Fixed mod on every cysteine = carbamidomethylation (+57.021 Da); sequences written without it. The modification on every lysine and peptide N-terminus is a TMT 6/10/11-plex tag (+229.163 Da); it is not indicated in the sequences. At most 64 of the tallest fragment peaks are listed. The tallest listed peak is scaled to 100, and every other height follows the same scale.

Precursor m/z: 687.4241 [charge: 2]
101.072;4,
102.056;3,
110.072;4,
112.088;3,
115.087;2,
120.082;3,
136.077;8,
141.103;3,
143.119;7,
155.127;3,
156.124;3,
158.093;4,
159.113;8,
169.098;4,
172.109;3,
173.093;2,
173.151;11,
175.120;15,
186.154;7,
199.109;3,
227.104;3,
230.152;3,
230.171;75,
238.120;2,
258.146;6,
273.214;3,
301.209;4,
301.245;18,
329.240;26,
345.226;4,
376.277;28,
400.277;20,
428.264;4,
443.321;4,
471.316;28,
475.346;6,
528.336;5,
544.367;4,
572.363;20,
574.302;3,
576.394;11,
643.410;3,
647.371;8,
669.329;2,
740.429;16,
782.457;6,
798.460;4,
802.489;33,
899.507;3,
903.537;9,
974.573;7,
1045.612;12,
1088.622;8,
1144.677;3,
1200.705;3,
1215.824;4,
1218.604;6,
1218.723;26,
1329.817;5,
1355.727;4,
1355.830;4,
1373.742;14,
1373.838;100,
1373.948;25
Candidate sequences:
1. VAATPETVK | 99%
PTMs: only the fixed ones; Elemental formula: C56[13C]8H110N12[15N]2O18; Share of listed intensity explained: 60%; Backbone bonds with an ion: 7 of 8; Precursor neutral mass: 1372.834 Da; Stretches of unproven order: P5-E6
Peak identities: [(376.28, "y1"), (475.35, "y2"), (576.39, "y3"), (802.49, "y5"), (903.54, "y6"), (974.57, "y7"), (1045.61, "y8"), (329.24, "b1"), (400.28, "b2"), (471.32, "b3"), (572.36, "b4"), (798.46, "b6"), (899.51, "b7"), (301.25, "a1"), (443.32, "a3"), (544.37, "a4"), (1373.84, "precursor"), (102.06, "E immonium"), (230.17, "cleaved tag")]

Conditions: Taxon: Cupriavidus necator H16. Recorded for this sample: strain: H16; material: cells. Proteins were digested with trypsin. The data come from Q Exactive. Where isotope peaks gave a fragment's charge, it was converted to its singly charged m/z.